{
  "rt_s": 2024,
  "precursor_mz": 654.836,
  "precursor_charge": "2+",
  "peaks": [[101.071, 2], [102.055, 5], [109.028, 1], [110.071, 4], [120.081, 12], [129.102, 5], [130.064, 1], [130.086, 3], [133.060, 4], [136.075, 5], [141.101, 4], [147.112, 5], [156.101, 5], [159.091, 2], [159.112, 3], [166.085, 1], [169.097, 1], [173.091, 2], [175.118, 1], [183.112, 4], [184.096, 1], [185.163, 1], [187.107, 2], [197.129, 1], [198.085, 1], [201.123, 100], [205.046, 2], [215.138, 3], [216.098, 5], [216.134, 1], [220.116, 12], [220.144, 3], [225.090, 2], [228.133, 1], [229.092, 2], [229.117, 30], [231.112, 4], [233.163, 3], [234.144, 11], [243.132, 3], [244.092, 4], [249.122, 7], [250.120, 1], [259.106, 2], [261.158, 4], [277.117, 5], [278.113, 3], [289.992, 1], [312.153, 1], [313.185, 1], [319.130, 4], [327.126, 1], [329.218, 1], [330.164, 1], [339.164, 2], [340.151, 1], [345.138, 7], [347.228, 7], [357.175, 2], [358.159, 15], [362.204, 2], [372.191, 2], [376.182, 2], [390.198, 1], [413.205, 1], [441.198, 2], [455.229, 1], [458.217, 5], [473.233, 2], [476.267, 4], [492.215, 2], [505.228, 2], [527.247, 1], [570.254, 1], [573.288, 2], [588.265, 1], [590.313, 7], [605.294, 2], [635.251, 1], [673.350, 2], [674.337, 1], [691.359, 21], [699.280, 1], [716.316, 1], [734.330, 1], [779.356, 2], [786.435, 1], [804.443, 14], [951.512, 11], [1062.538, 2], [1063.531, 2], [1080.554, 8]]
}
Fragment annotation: 147.112 [y1] | 234.144 [y2] | 347.228 [y3] | 476.267 [y4] | 590.313 [y5] | 691.359 [y6] | 804.443 [y7] | 951.512 [y8] | 1080.554 [y9] | 229.117 [b2] | 358.159 [b3] | 505.228 [b4] | 129.102 [y1-H2O] | 130.086 [y1-NH3] | 216.134 [y2-H2O] | 329.218 [y3-H2O] | 573.288 [y5-NH3] | 673.350 [y6-H2O] | 674.337 [y6-NH3] | 786.435 [y7-H2O] | 1062.538 [y9-H2O] | 1063.531 [y9-NH3] | 340.151 [b3-H2O] | 201.123 [a2] | 330.164 [a3] | 197.129 [internal-LT-H2O] | 198.085 [internal-TN-H2O] | 215.138 [internal-LT] | 216.098 [internal-TN] | 233.163 [internal-FL-CO] | 243.132 [internal-IE] | 244.092 [internal-NE] | 249.122 [internal-EF-CO] | 259.106 [internal-EF-H2O] | 261.158 [internal-FL] | 277.117 [internal-EF] | 327.126 [internal-TNE-H2O] | 339.164 [internal-NEL-H2O] | 345.138 [internal-TNE] | 357.175 [internal-NEL] | 362.204 [internal-FLT] | 102.055 [imm(E)] | 120.081 [imm(F)]
What it could be:
- DIEFLTNELSK, 99%
Share of listed intensity explained: 75%
Cleavages seen: 9 of 10
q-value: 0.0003
Source protein: Glycerol-3-phosphate dehydrogenase (PF3D7_0306400, O97245)
Taxon: Plasmodium falciparum
Measured neutral mass: 1307.657 Da

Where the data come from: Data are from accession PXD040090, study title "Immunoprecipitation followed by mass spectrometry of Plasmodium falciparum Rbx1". In terms of species, the sample is from Plasmodium falciparum 3D7. Conditions of this sample: genotype: episomal PfRbx1-myc expression; treatment: Myc-Trap immunoprecipitation; extract: anti-Myc immunoprecipitate eluate. The protease here was trypsin. The measurements used Q Exactive HF as the mass spectrometer and HCD for fragmentation.